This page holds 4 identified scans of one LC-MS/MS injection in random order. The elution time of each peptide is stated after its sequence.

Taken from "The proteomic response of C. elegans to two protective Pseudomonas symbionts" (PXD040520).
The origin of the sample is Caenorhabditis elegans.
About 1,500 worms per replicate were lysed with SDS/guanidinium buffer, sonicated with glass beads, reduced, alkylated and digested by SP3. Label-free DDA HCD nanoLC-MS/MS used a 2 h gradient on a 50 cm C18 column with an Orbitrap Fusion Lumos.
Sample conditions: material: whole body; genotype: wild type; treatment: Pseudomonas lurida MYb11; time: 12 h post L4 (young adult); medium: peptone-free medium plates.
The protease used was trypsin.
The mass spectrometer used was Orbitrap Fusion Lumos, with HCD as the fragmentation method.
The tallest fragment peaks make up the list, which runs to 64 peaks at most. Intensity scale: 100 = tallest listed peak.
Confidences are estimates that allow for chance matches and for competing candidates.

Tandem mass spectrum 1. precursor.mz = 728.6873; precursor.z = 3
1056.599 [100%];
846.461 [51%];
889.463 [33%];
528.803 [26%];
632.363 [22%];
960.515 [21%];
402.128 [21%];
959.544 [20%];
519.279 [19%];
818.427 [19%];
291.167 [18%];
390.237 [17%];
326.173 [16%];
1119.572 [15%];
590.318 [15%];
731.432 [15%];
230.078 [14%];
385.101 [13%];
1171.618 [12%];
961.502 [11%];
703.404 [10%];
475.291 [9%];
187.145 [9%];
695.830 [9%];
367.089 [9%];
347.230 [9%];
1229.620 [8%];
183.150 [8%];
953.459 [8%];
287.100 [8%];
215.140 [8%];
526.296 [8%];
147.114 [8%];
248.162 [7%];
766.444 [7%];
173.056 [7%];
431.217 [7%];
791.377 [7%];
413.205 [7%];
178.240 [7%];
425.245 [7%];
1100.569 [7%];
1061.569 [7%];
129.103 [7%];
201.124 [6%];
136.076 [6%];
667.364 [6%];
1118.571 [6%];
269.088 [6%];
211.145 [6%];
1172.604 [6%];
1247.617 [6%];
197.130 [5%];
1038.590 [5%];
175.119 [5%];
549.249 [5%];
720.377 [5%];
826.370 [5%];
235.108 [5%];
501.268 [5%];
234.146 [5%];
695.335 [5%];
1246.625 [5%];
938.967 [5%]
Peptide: LTESIYAC[+57.0215]GAGTAADLDQVTK
Est. probability: 99%
Annotation: 889.46 [y8], 960.52 [y9], 818.43 [y7], 326.17 [b3-H2O], 590.32 [y5], 1171.62 [y12-H2O], 703.40 [y6], 475.29 [y4], 187.15 [a2], 347.23 [y3], 1229.62 [y13-NH3], 215.14 [b2], 526.30 [b5-H2O], 147.11 [y1], 248.16 [y2], 431.22 [b4], 413.21 [b4-H2O], 1100.57 [y11-H2O], 1061.57 [y10], 129.10 [y1-H2O], 136.08 [Y immonium], 1118.57 [y11], 1172.60 [y12-NH3], 1247.62 [y13 M+1], 197.13 [b2-H2O], 695.34 [y14-NH3++], 1246.63 [y13]
Probably mixed in: GDNDPIDVIEVGSK, 2+, precursor 729.36. Ions: 173.06 [b2], 234.15 [y2], 287.10 [b3], 291.17 [y3], 390.24 [y4], 402.13 [b4], 519.28 [y5], 632.36 [y6], 731.43 [y7], 846.46 [y8], 959.54 [y9], 1056.60 [y10]
Retention time: 113.0 min

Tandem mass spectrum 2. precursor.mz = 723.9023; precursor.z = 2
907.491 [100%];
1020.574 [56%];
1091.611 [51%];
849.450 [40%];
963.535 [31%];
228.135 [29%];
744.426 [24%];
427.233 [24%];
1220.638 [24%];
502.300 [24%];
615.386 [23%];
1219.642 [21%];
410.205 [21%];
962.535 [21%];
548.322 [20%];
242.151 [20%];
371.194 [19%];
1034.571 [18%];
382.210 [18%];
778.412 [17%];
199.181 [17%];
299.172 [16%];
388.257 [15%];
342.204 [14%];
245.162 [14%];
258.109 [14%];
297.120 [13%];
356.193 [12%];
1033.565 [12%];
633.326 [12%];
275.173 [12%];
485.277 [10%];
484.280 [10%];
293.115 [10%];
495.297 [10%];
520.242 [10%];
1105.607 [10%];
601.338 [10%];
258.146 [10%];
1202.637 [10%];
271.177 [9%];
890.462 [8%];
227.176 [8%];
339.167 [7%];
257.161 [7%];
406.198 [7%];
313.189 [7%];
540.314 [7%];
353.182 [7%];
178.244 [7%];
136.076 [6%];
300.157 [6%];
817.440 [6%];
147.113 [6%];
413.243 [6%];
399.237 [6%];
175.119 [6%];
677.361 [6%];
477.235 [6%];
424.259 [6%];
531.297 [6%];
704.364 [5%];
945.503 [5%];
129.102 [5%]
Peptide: GGLQAIYELNLQK
Est. probability: 99%
Annotation: 907.49 [y7], 1020.57 [y8], 1091.61 [y9], 228.14 [b3], 744.43 [y6], 427.23 [b5], 502.30 [y4], 615.39 [y5], 410.21 [b5-NH3], 242.15 [LQ internal], 299.17 [GLQ internal], 388.26 [y3], 356.19 [b4], 275.17 [y2], 485.28 [y4-NH3], 293.12 [YE internal], 520.24 [YELN internal], 601.34 [y10-H2O++], 258.15 [y2-NH3], 1202.64 [y10-NH3], 890.46 [y7-NH3], 339.17 [b4-NH3], 257.16 [y2-H2O], 406.20 [IYE internal], 313.19 [LQA internal], 540.31 [b6], 136.08 [Y immonium], 147.11 [y1], 399.24 [a5], 477.24 [AIYE internal], 945.50 [b9], 129.10 [y1-H2O]
Probably mixed in: LLDAAIATEPLYR, 2+, precursor 723.40. Ions: 175.12 [y1], 227.18 [b2], 342.20 [b3], 413.24 [b4], 484.28 [b5], 548.32 [y4], 677.36 [y5], 778.41 [y6], 849.45 [y7], 962.54 [y8], 1033.57 [y9], 1219.64 [y11]
Retention time: 121.6 min

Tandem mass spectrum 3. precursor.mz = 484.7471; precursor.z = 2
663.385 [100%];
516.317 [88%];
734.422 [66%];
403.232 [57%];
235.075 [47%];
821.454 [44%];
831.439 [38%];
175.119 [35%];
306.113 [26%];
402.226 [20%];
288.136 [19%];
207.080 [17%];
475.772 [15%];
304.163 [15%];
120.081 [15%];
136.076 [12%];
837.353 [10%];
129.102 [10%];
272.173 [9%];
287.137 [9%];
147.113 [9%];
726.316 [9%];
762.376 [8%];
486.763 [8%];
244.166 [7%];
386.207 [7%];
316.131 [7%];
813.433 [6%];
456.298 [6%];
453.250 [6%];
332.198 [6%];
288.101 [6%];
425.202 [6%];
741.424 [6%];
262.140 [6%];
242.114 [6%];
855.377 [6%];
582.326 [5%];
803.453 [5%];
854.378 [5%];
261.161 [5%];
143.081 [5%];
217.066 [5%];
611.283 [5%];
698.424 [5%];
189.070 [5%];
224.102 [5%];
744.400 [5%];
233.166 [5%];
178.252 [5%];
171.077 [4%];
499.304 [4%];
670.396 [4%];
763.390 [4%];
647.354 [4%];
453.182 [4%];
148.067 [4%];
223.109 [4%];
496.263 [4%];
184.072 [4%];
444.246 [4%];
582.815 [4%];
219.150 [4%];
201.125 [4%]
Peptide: M[+15.9949]SAFIVER
Est. probability: 99%
Annotation: 663.39 [y5], 516.32 [y4], 734.42 [y6], 403.23 [y3], 235.08 [b2], 821.45 [y7], 175.12 [y1], 306.11 [b3], 402.23 [y7-H2O++], 207.08 [a2], 304.16 [y2], 120.08 [F immonium], 287.14 [y2-NH3], 386.21 [y3-NH3], 332.20 [y5++], 288.10 [b3-H2O], 242.11 [b3-CH4SO], 261.16 [FI internal], 217.07 [b2-H2O], 233.17 [FI-CO internal], 171.08 [b2-CH4SO], 453.18 [b4]
Retention time: 71.9 min

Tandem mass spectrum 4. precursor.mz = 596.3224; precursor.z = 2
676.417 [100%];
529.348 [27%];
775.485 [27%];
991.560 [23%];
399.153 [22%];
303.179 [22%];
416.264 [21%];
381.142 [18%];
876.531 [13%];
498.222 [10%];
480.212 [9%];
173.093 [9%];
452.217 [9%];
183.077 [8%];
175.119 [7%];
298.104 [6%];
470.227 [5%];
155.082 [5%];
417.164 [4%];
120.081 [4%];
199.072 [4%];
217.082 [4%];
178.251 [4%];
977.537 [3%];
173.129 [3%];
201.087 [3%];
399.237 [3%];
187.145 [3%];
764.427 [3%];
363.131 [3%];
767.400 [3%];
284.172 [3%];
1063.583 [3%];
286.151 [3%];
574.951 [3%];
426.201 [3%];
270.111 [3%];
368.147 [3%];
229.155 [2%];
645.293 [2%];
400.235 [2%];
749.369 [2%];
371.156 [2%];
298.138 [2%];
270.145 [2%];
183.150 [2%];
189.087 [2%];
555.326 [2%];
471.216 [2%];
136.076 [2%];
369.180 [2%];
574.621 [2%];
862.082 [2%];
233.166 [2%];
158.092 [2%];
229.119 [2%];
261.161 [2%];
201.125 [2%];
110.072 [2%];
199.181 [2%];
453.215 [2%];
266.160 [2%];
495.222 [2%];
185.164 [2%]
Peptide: EADTVFLIGAR
Est. probability: 99%
Annotation: 676.42 [y6], 529.35 [y5], 775.49 [y7], 991.56 [y9], 399.15 [b4-H2O], 303.18 [y3], 416.26 [y4], 876.53 [y8], 498.22 [b5-H2O], 173.09 [a2], 183.08 [b2-H2O], 175.12 [y1], 298.10 [b3-H2O], 417.16 [b4], 120.08 [F immonium], 199.07 [DT-H2O internal], 217.08 [DT internal], 173.13 [TV-CO internal], 201.09 [b2], 399.24 [y4-NH3], 286.15 [y3-NH3], 645.29 [b6-H2O], 189.09 [DT-CO internal], 233.17 [FL-CO internal], 158.09 [y1-NH3], 261.16 [FL internal], 201.13 [TV internal]
Retention time: 115.9 min